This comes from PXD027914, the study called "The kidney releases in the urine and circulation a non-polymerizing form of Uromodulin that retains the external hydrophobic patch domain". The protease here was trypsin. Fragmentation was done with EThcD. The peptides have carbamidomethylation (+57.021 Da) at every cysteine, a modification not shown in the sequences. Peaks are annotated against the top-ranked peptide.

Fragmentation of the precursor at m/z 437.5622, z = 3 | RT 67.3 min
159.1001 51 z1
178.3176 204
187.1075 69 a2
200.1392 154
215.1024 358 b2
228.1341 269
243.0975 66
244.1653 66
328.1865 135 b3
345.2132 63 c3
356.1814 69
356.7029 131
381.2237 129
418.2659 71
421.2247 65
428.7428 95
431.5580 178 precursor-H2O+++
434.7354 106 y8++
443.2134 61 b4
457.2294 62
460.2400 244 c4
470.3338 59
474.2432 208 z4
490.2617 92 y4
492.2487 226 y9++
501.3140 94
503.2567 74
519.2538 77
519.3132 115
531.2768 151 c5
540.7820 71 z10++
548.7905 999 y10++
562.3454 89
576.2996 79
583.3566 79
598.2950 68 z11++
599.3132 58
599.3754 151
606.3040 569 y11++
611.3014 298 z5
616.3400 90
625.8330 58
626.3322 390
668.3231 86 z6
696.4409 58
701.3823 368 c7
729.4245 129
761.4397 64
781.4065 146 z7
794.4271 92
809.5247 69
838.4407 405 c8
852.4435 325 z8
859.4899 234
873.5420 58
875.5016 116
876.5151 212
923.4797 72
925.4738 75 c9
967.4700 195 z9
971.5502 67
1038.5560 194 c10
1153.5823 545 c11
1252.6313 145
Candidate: VDLDALGHSIDR (0.99)
Monoisotopic mass: 1309.6626 Da
Mass error: +1.6 ppm
Cleavages seen: 11 of 11
Residues whose order the peaks leave open: none